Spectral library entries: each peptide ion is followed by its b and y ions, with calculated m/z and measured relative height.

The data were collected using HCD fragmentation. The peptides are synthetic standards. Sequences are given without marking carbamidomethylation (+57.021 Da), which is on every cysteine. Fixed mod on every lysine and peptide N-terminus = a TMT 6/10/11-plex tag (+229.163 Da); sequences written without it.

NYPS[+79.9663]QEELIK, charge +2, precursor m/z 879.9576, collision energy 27
344.213	25	b1
376.276	42	y1
489.360	11	y2
507.276	100	b2
602.444	13	y3
604.329	2	b3
626.823	2	y8²⁺
708.355	3	y9²⁺
731.486	9	y4
771.328	2	b4
860.529	6	y5
899.386	1	b5
988.588	12	y6
1028.429	2	b6
1157.471	3	b7
1252.639	14	y8
1270.555	2	b8
1383.640	4	b9

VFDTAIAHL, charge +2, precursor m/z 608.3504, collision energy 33
269.161	100	y2
329.239	9	b1
340.198	31	y3
453.282	4	y4
476.307	3	b2
542.803	31	b8²⁺
591.334	24	b3
625.367	6	y6
692.382	12	b4
763.419	64	b5
876.503	48	b6
887.462	2	y8
947.540	82	b7

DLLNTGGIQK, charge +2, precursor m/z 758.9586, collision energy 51
345.197	100	b1
376.276	6	y1
458.281	23	b2
504.334	4	y2
571.365	9	b3
685.408	5	b4
843.477	2	b6
900.499	1	b7

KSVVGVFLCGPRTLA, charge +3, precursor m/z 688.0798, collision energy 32
203.139	4	y2
294.218	17	b1²⁺
337.734	29	b2²⁺
387.268	98	b3²⁺
436.802	70	b4²⁺
444.242	5	y8²⁺
465.313	85	b5²⁺
514.847	93	b6²⁺
557.341	16	y5
588.381	100	b7²⁺
614.362	37	y6
644.923	55	b8²⁺
724.939	21	b9²⁺
753.449	17	b10²⁺
773.529	6	b3
774.393	45	y7
887.477	38	y8
1028.687	8	b6
1034.545	41	y9
1133.614	10	y10
1190.635	28	y11
1289.703	23	y12
1388.772	5	y13

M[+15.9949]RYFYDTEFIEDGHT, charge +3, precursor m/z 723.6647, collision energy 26
257.124	39	y2
314.146	48	y3
429.173	15	y4
558.215	14	y5
561.268	100	b6²⁺
671.299	11	y6
676.313	37	b8²⁺
749.847	35	b9²⁺
806.389	36	b10²⁺
818.368	10	y7
870.911	25	b11²⁺
928.424	81	b12²⁺
956.935	100	b13²⁺
1048.458	21	y9

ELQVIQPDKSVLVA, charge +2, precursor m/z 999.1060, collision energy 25
359.213	4	b1
472.297	6	b2
600.355	9	b3
699.424	13	b4
755.456	5	b9²⁺
798.972	5	b10²⁺
812.508	14	b5
845.566	14	y6
848.506	34	b11²⁺
905.048	55	b12²⁺
940.567	24	b6
954.582	100	b13²⁺
1057.646	22	y8
1152.646	12	b8
1185.704	9	y9
1298.788	6	y10
1397.857	4	y11

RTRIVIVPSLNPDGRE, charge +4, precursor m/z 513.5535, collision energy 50
148.060	7	y1
252.840	2	b4³⁺
285.862	4	b5³⁺
287.135	31	y5²⁺
304.162	3	y2
322.214	16	b3²⁺
323.557	2	b6³⁺
344.156	4	y6²⁺
356.580	2	b7³⁺
361.183	100	y3
378.756	11	b4²⁺
386.271	5	b1
428.290	45	b5²⁺
444.215	18	y8²⁺
476.210	36	y4
484.832	46	b6²⁺
487.319	1	b2
534.366	28	b7²⁺
573.263	44	y5
582.893	9	b8²⁺
626.409	10	b9²⁺
643.420	2	b3
687.306	7	y6
756.504	1	b4
855.573	3	b5
968.657	4	b6
1067.725	1	b7

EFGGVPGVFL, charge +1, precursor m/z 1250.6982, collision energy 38
279.170	6	y2
359.213	39	b1
506.281	14	b2
532.313	4	y5
563.303	24	b3
620.324	100	b4
719.393	26	b5
816.445	1	b6
873.467	7	b7
972.535	2	b8

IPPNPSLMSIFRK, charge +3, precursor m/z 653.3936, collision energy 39
343.254	70	b1
376.276	13	y1
396.768	1	y4²⁺
440.307	3	b2
505.805	2	y6²⁺
562.347	2	y7²⁺
605.863	2	y8²⁺
651.403	11	b4
654.389	26	y9²⁺
679.445	1	y3
711.410	12	y10²⁺
759.937	37	y11²⁺
791.952	1	b12²⁺
808.463	100	y12²⁺
835.488	1	b6
879.561	2	y5
1010.602	3	y6
1123.686	1	y7
1307.771	5	y9
1421.814	2	y10
1518.866	1	y11

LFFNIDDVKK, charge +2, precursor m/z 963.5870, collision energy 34
343.254	100	b1
376.276	43	y1
490.323	73	b2
588.374	4	y6²⁺
637.391	33	b3
645.395	6	y7²⁺
718.929	9	y8²⁺
733.534	33	y2
751.434	39	b4
775.953	24	b9²⁺
792.464	25	y9²⁺
832.602	80	y3
864.518	18	b5
947.629	55	y4
979.545	42	b6
1062.656	30	y5
1094.572	43	b7
1175.740	12	y6
1193.640	7	b8
1289.783	16	y7
1436.851	19	y8
1550.898	3	b9
1583.920	17	y9

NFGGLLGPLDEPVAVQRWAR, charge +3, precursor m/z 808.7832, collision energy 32
175.119	15	y1
344.213	15	b1
432.235	4	y3
491.282	7	b2
541.815	56	y9²⁺
548.303	4	b3
605.324	7	b4
606.336	100	y10²⁺
718.409	19	b5
768.918	4	y13²⁺
797.428	7	y14²⁺
831.493	19	b6
888.514	15	b7
967.534	4	y18²⁺
1041.068	4	y19²⁺
1125.615	4	b19²⁺
1213.678	11	b10

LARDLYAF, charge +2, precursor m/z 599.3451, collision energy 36
166.086	52	y1
237.123	29	y2
343.213	100	b4²⁺
343.254	13	b1
399.755	24	b5²⁺
414.291	10	b2
481.287	59	b6²⁺
516.806	44	b7²⁺
685.419	13	b4
798.503	13	b5
855.436	24	y7
961.567	21	b6
1032.604	10	b7

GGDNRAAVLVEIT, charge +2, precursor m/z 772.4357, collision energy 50
120.066	14	y1
287.192	15	b1
344.213	23	b2
400.714	21	b6²⁺
436.233	48	b7²⁺
459.240	100	b3
485.767	39	b8²⁺
542.309	12	b9²⁺
573.283	26	b4
591.843	7	b10²⁺
871.458	12	b7
970.527	10	b8